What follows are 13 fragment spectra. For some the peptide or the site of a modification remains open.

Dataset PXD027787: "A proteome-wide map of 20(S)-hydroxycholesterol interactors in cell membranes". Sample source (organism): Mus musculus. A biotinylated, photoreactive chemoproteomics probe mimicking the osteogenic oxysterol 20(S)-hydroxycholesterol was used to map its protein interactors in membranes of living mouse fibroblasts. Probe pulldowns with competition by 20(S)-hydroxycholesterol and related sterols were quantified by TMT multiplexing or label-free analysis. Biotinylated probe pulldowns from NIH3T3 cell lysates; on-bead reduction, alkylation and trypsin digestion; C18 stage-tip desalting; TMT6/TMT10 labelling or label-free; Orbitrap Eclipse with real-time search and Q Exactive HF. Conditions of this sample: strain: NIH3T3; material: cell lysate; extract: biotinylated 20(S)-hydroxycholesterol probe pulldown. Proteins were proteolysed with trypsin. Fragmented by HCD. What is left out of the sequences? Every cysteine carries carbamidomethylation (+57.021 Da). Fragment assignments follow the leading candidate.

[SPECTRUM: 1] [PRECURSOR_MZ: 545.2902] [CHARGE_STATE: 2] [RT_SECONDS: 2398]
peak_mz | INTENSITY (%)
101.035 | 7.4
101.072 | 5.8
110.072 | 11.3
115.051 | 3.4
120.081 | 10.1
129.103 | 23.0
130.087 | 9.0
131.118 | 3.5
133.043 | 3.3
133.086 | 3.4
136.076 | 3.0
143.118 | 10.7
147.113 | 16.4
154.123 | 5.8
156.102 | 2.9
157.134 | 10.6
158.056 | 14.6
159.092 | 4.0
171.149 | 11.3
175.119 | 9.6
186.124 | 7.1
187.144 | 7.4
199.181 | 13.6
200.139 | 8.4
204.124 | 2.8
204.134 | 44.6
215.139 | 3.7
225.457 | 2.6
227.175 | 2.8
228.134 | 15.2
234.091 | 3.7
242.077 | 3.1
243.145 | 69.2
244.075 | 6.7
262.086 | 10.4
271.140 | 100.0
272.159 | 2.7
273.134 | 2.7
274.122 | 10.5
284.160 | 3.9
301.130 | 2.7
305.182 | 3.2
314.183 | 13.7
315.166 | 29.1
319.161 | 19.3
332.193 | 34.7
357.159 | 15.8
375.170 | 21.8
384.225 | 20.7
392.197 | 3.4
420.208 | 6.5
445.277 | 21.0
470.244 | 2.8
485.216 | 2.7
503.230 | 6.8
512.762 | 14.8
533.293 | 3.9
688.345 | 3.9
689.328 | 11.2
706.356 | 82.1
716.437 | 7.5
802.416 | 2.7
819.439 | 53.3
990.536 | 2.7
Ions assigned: 101.035 b1, 101.072 immonium Q, 129.103 y1-H2O, 130.087 y1-NH3, 133.043 immonium C(cam), 147.113 y1, 158.056 b2, 186.124 y2-H2O, 187.144 internal TL-CO, 199.181 internal LL-CO, 204.134 y2, 215.139 internal TL, 227.175 internal LL, 234.091 internal CT-CO, 243.145 a3, 244.075 internal CT-H2O, 262.086 internal CT, 271.140 b3, 274.122 internal LC, 314.183 y3-H2O, 315.166 y3-NH3, 332.193 y3, 357.159 internal LCT-H2O, 375.170 internal LCT, 384.225 b4, 445.277 y4, 503.230 internal CTLQ, 688.345 y6-H2O, 689.328 y6-NH3, 706.356 y6, 802.416 y7-NH3, 819.439 y7
Peptide candidates: {"[+43.0058]-GGLLCTLQGK": "90%"}

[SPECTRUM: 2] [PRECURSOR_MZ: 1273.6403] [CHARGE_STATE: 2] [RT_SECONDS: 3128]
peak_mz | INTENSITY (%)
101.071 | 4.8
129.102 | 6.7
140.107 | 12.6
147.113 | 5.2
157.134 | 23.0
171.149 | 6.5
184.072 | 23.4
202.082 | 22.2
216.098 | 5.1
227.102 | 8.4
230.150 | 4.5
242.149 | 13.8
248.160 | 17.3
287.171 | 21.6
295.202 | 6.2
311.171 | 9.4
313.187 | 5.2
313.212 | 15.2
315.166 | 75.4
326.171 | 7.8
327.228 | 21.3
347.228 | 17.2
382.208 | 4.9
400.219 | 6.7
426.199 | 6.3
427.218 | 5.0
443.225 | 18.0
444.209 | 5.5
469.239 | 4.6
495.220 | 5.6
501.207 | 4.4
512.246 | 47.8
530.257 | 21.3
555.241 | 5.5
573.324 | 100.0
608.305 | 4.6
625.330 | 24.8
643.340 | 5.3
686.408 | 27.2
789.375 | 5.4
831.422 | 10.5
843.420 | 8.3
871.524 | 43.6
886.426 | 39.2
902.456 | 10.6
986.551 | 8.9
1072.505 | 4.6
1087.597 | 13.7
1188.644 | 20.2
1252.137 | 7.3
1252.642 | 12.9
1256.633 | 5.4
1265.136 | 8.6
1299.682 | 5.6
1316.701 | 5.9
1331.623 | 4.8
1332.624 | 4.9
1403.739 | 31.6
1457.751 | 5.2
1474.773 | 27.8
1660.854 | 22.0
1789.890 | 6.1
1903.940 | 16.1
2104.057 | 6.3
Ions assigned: 101.071 immonium Q, 129.102 y1-H2O, 147.113 y1, 184.072 b2-H2O, 202.082 b2, 216.098 internal QS, 227.102 internal PE, 230.150 y2-H2O, 242.149 internal LQ, 248.160 y2, 287.171 a3, 313.187 internal ALQ, 315.166 b3, 326.171 internal PEV, 347.228 y3, 400.219 internal ALQS, 426.199 b4-NH3, 427.218 internal PEVT, 443.225 b4, 444.209 internal SINE, 501.207 internal NEWA, 512.246 b5-H2O, 530.257 b5, 573.324 y5, 625.330 b6-H2O, 643.340 b6, 686.408 y6, 871.524 y8, 886.426 b8, 986.551 y9, 1072.505 b9, 1087.597 y10, 1188.644 y11, 1265.136 precursor-NH3++, 1299.682 y12-NH3, 1316.701 y12, 1403.739 y13, 1457.751 y14-NH3, 1474.773 y14, 1660.854 y15, 1789.890 y16, 1903.940 y17, 2104.057 y19
Peptide candidates: {"[+43.0058]-SALQSINEWASQTTDGKLPEVTK": "90%"}

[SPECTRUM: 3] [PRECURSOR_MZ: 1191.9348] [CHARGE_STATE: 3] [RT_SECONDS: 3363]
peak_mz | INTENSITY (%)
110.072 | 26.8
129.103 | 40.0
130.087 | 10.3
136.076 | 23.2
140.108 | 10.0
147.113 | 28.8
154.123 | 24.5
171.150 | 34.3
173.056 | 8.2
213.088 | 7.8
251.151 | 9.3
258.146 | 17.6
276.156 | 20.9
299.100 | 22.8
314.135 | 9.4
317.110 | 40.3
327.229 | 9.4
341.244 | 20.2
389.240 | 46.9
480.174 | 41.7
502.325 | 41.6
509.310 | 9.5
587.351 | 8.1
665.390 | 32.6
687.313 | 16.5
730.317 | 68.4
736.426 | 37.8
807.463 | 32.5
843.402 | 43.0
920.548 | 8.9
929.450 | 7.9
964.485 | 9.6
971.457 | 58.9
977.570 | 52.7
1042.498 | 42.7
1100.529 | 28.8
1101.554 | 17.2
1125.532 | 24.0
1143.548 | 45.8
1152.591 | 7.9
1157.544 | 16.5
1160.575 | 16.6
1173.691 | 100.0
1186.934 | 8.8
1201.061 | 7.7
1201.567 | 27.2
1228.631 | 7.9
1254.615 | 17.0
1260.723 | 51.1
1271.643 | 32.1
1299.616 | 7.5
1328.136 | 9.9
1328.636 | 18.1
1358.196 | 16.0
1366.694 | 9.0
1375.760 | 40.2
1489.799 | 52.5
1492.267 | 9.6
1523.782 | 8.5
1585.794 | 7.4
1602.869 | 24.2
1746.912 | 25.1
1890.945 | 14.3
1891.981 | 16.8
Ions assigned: 110.072 immonium H, 129.103 y1-H2O, 130.087 y1-NH3, 136.076 immonium Y, 147.113 y1, 173.056 b1, 213.088 internal PD, 251.151 internal LH, 258.146 y2-H2O, 276.156 y2, 299.100 b3-H2O, 314.135 internal PDT, 317.110 b3, 389.240 y3, 480.174 b4, 502.325 y4, 509.310 internal PVGLAA, 587.351 y11++, 665.390 y5, 730.317 b6, 736.426 y6, 807.463 y7, 843.402 b7, 920.548 y8, 971.457 b8, 977.570 y9, 1042.498 b9, 1125.532 b10-H2O, 1143.548 b10, 1157.544 b21++, 1173.691 y11, 1201.061 b22++, 1254.615 b11-NH3, 1260.723 y12, 1271.643 b11, 1375.760 y13, 1489.799 y14, 1602.869 y15
Peptide candidates: {"[+43.0058]-ESGYLHIQATKPDTVGCALNDSPVGLAAYILEK": "90%"}

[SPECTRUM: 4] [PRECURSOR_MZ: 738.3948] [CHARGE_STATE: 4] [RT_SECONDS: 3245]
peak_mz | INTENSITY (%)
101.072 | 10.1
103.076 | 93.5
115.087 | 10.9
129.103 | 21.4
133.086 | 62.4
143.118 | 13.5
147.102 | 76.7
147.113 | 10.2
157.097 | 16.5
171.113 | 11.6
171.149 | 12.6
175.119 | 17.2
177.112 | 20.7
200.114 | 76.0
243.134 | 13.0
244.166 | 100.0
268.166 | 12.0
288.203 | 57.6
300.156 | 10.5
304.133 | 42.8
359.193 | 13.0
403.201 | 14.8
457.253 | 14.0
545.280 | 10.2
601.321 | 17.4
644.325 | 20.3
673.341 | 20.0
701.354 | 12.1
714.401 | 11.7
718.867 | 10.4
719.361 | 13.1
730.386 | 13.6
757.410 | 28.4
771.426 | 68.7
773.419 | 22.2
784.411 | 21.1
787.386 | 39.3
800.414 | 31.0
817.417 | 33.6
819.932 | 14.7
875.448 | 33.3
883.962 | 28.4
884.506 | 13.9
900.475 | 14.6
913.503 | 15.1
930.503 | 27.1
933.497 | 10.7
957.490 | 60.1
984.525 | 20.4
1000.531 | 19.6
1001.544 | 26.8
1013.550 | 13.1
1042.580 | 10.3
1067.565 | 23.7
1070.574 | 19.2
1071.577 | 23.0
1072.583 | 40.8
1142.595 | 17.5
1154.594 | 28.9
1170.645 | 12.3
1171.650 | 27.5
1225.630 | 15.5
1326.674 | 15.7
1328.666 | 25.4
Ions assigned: 101.072 immonium Q, 129.103 a1, 157.097 b1, 175.119 y1, 288.203 y2, 300.156 internal ADL, 457.253 b8++, 701.354 b6, 718.867 y13-H2O++, 719.361 y13-NH3++, 730.386 y6, 784.411 y14++, 800.414 b7, 817.417 y7, 819.932 y15++, 875.448 y16-NH3++, 883.962 y16++, 913.503 b8, 930.503 y8, 933.497 y17++, 1067.565 y9, 1154.594 y10, 1225.630 y11, 1326.674 y12
Peptide candidates: {"[+43.0058]-LGKEETVLATVQALQTASHLSQQADLR": "30%", "something unlisted": "70%"}

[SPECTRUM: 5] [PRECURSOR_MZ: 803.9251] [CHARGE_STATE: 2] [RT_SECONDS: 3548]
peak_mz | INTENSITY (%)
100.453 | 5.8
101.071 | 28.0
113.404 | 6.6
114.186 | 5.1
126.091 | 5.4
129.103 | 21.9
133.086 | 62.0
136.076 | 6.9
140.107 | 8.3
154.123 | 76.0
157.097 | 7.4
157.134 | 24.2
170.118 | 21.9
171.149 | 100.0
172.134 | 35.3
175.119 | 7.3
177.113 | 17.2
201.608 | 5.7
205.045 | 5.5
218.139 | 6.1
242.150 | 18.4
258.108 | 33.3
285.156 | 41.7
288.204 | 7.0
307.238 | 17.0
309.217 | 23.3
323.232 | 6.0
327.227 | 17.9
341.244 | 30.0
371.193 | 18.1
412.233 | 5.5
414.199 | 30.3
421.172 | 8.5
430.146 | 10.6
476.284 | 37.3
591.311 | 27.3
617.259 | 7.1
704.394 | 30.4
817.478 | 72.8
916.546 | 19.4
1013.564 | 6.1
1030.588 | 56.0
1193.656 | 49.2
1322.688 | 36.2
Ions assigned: 101.071 immonium Q, 129.103 a1, 136.076 immonium Y, 157.097 b1, 175.119 y1, 258.108 internal QE, 285.156 b2, 414.199 b3, 421.172 internal QEY, 476.284 y4, 591.311 y5, 704.394 y6, 817.478 y7, 916.546 y8, 1013.564 y9-NH3, 1030.588 y9, 1193.656 y10, 1322.688 y11
Peptide candidates: {"[+43.0058]-IQEYNVLLDTLSR": "90%"}

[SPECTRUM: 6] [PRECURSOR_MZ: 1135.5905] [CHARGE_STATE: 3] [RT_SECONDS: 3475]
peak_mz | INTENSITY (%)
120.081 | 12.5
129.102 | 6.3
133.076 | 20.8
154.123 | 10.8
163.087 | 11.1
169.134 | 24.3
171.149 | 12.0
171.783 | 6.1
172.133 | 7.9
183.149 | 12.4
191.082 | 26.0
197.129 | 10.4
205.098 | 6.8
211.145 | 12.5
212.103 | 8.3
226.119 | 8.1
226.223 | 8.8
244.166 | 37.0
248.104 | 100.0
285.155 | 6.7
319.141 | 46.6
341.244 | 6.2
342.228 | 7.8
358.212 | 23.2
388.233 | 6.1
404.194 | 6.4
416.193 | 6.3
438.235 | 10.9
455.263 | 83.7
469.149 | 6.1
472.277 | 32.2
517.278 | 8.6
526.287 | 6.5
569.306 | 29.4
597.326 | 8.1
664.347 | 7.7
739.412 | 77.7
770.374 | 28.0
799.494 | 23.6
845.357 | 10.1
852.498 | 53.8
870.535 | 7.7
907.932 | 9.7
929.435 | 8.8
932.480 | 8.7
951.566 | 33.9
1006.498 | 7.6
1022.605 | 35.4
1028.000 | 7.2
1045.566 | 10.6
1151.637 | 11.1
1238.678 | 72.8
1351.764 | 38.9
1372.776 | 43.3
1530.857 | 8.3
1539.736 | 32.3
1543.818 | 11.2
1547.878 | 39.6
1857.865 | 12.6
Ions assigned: 120.081 immonium F, 129.102 y1-H2O, 163.087 a1, 169.134 internal PV-CO, 183.149 internal PL-CO, 191.082 b1, 197.129 internal PV, 211.145 internal PL, 212.103 internal NP, 226.119 internal GAP, 244.166 y2, 248.104 b2, 285.155 y5++, 319.141 b3, 358.212 y3, 416.193 b4, 438.235 y4-NH3, 455.263 y4, 526.287 internal PVLSE, 569.306 y5, 597.326 internal PVLSEA, 739.412 y7, 770.374 b13-H2O++, 852.498 y8, 929.435 b16++, 951.566 y9, 1022.605 y10, 1151.637 y11, 1238.678 y12, 1351.764 y13, 1530.857 y15-NH3, 1543.818 y28++, 1547.878 y15, 1857.865 b16
Peptide candidates: {"[+43.0058]-FGAPLFLSHPHFYNADPVLSEAVLGLNPNPK": "85%", "something unlisted": "15%"}

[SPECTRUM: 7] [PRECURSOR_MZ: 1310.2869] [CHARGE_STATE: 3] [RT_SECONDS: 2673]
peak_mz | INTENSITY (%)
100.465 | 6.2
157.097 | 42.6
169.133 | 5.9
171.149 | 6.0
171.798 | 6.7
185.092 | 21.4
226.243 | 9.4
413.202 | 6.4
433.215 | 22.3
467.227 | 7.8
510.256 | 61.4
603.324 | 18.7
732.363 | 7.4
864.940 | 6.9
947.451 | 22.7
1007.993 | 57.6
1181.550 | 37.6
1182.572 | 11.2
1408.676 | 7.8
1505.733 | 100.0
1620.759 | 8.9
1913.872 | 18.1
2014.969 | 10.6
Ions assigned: 157.097 a2, 185.092 b2, 413.202 internal PSLD, 433.215 y4, 467.227 b5, 510.256 internal PPSLD, 603.324 y6, 732.363 y7, 947.451 y9, 1007.993 y19++, 1181.550 y11, 1408.676 y13, 1505.733 y14, 1620.759 y15, 1913.872 b19, 2014.969 y19
Peptide candidates: {"SPPNAGYLVM[+15.9949]VSHGASAEEPPSLDPVQSFSQEAVNSGR with an M+1 precursor": "90%"}

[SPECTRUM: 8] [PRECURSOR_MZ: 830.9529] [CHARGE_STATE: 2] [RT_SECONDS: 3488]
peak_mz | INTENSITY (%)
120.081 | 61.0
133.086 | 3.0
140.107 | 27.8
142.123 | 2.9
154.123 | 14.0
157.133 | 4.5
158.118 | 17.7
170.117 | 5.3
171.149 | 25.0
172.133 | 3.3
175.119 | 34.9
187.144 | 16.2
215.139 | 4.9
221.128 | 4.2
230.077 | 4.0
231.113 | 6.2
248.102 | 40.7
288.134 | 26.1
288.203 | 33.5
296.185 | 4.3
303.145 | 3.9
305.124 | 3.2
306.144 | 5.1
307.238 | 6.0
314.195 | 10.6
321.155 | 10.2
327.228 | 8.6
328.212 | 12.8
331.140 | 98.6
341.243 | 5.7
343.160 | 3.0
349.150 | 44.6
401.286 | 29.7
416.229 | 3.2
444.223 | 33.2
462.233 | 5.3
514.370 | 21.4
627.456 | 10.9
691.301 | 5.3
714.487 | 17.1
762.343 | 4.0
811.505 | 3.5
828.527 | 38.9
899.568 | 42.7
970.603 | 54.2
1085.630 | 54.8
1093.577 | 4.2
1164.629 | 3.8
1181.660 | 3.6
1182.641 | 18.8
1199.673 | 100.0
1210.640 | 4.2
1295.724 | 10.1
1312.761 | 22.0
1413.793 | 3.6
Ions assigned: 120.081 immonium F, 175.119 y1, 187.144 internal TL-CO, 215.139 internal TL, 230.077 internal ND, 248.102 b2, 288.203 y2, 321.155 a3, 331.140 b3-H2O, 343.160 internal LND, 349.150 b3, 401.286 y3, 444.223 b4-H2O, 462.233 b4, 514.370 y4, 627.456 y5, 691.301 b6, 714.487 y6, 762.343 b7, 811.505 y7-NH3, 828.527 y7, 899.568 y8, 970.603 y9, 1085.630 y10, 1181.660 y11-H2O, 1182.641 y11-NH3, 1199.673 y11, 1295.724 y12-NH3, 1312.761 y12, 1413.793 y13
Peptide candidates: {"[+43.0058]-GFTLNDAANSLLIIR": "85%", "something unlisted": "15%"}

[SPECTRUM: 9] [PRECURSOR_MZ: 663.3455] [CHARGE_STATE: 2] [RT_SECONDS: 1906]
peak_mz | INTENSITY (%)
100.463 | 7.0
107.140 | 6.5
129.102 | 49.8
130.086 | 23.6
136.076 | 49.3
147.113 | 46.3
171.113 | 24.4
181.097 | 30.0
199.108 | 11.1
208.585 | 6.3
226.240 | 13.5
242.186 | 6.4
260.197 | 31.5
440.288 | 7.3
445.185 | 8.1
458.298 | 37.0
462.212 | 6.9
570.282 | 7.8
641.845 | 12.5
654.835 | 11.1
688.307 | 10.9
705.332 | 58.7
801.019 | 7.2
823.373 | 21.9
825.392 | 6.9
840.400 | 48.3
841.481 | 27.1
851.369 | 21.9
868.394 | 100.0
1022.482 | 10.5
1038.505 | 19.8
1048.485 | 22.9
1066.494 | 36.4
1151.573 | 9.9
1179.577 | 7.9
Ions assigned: 129.102 y1-H2O, 130.086 y1-NH3, 136.076 immonium Y, 147.113 y1, 171.113 internal PT-CO, 181.097 internal PT-H2O, 199.108 internal PT, 242.186 y2-H2O, 260.197 y2, 440.288 y4-H2O, 445.185 b3-NH3, 458.298 y4, 462.212 b3, 654.835 precursor-NH3++, 688.307 b6-NH3, 705.332 b6, 840.400 a7, 851.369 b7-NH3, 868.394 b7, 1038.505 a9, 1048.485 b9-H2O, 1066.494 b9, 1179.577 b10
Peptide candidates: {"[+43.0058]-RFDVSGYPTLK": "70%", "something unlisted": "30%"}

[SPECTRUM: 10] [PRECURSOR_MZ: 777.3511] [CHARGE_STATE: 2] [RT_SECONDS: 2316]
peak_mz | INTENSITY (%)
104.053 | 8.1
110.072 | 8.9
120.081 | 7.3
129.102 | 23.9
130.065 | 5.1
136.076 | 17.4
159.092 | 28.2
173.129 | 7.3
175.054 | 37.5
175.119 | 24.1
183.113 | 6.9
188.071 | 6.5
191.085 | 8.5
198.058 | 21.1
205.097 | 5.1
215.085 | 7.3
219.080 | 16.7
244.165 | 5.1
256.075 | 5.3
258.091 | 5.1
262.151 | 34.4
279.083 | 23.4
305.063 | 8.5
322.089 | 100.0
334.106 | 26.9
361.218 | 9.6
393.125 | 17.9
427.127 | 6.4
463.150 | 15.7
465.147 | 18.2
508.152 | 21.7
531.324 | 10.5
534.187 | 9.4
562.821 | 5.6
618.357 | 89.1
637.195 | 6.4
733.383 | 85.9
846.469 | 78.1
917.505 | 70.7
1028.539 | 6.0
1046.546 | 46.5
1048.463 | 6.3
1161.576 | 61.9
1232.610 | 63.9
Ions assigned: 104.053 immonium M, 175.054 b1, 175.119 y1, 191.085 internal M[+15.9949]A-CO, 219.080 internal M[+15.9949]A, 258.091 b2-CH4SO, 262.151 y2, 322.089 b2, 334.106 internal M[+15.9949]AD, 361.218 y3, 393.125 b3, 463.150 internal M[+15.9949]ADE, 508.152 b4, 531.324 y5, 618.357 y6, 637.195 b5, 733.383 y7, 846.469 y8, 917.505 y9, 1028.539 y10-H2O, 1046.546 y10, 1161.576 y11, 1232.610 y12
Peptide candidates: {"[+43.0058]-MM[+15.9949]ADEALDSGLVSR": "85%", "something unlisted": "15%"}

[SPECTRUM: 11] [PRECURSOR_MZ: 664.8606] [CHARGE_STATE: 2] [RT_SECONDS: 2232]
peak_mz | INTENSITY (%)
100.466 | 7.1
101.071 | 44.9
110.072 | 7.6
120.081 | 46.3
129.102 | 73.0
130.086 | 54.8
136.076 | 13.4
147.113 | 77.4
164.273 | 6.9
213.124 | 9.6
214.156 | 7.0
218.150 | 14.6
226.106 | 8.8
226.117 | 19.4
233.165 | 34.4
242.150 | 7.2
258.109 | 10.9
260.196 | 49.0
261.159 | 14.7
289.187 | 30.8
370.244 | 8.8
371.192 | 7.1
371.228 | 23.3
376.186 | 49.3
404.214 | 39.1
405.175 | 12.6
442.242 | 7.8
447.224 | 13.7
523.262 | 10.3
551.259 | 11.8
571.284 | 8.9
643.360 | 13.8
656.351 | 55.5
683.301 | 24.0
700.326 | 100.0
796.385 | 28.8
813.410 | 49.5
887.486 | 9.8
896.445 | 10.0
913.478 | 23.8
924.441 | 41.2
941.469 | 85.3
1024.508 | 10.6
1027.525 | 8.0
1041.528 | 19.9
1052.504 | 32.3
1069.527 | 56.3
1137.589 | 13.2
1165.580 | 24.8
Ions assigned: 101.071 immonium Q, 129.102 y1-H2O, 130.086 y1-NH3, 147.113 y1, 214.156 internal LQ-CO, 242.150 internal LQ, 260.196 y2, 370.244 y3-H2O, 371.192 internal ELQ, 371.228 y3-NH3, 442.242 b3, 571.284 b4, 656.351 precursor-NH3++, 683.301 b5-NH3, 700.326 b5, 796.385 b6-NH3, 813.410 b6, 887.486 y7, 913.478 a7, 924.441 b7-NH3, 941.469 b7, 1041.528 a8, 1052.504 b8-NH3, 1069.527 b8, 1165.580 b9-NH3
Peptide candidates: {"[+43.0058]-RLEEELQQLK": "70%", "something unlisted": "30%"}

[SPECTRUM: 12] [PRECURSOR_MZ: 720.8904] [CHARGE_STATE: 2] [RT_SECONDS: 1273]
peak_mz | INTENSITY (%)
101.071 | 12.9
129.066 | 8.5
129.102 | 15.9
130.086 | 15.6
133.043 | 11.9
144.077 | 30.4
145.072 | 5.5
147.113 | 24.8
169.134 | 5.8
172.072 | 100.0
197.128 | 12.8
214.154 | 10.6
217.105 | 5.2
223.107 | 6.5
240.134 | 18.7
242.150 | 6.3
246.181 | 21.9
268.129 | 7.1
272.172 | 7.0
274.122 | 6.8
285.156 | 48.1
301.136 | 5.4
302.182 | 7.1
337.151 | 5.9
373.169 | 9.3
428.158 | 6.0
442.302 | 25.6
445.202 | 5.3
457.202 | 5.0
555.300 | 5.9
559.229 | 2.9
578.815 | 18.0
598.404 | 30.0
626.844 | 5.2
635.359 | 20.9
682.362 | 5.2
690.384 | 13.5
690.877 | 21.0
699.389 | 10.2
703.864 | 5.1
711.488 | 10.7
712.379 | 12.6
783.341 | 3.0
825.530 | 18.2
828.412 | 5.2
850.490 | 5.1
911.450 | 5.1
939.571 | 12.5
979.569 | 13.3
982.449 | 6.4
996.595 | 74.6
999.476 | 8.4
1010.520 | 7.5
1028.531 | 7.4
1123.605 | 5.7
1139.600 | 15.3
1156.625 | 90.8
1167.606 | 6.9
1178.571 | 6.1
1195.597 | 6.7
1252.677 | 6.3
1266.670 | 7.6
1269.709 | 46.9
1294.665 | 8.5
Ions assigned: 101.071 immonium Q, 129.102 y1-H2O, 130.086 y1-NH3, 133.043 immonium C(cam), 144.077 a1, 147.113 y1, 169.134 internal PV-CO, 172.072 b1, 197.128 internal PV, 246.181 y2, 268.129 b2-NH3, 274.122 internal LC, 285.156 b2, 428.158 b3-NH3, 442.302 y4, 578.815 y10++, 598.404 y5, 626.844 y11-NH3++, 635.359 y11++, 711.488 y6, 712.379 precursor-NH3++, 825.530 y7, 939.571 y8, 979.569 y9-NH3, 982.449 b8-NH3, 996.595 y9, 999.476 b8, 1139.600 y10-NH3, 1156.625 y10, 1167.606 a10, 1178.571 b10-NH3, 1195.597 b10, 1252.677 y11-NH3, 1266.670 a11, 1269.709 y11, 1294.665 b11
Peptide candidates: {"[+43.0058]-QLCGNNIRPVVK": "70%", "something unlisted": "30%"}

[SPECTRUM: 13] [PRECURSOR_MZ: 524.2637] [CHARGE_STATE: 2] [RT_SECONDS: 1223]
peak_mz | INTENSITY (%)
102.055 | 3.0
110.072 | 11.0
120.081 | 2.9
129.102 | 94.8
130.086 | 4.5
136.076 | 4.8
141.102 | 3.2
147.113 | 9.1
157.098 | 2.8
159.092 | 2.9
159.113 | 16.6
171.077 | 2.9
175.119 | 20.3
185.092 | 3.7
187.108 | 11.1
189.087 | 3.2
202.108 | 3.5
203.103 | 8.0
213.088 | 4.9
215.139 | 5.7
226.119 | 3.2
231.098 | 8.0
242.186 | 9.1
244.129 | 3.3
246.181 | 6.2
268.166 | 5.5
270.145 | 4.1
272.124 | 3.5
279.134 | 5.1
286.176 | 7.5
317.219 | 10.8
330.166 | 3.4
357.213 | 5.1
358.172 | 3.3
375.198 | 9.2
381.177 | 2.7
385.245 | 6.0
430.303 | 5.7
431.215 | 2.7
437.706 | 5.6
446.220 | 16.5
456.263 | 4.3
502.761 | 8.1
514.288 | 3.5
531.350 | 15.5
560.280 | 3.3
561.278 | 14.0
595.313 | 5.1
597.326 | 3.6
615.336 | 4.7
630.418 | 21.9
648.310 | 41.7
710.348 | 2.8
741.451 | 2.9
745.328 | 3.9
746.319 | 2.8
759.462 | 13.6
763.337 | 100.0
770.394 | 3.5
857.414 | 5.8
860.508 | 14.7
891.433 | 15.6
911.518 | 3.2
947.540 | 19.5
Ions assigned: 102.055 immonium E, 129.102 a1, 157.098 b1, 159.092 immonium W, 175.119 y1, 244.129 b4++, 268.166 b2-NH3, 358.172 y3-NH3, 375.198 y3, 437.706 y7-NH3++, 446.220 y7++, 561.278 y4, 648.310 y5, 745.328 y6-H2O, 763.337 y6, 891.433 y7
Peptide candidates: {"[+43.0058]-LKDSWAER": "85%", "something unlisted": "15%"}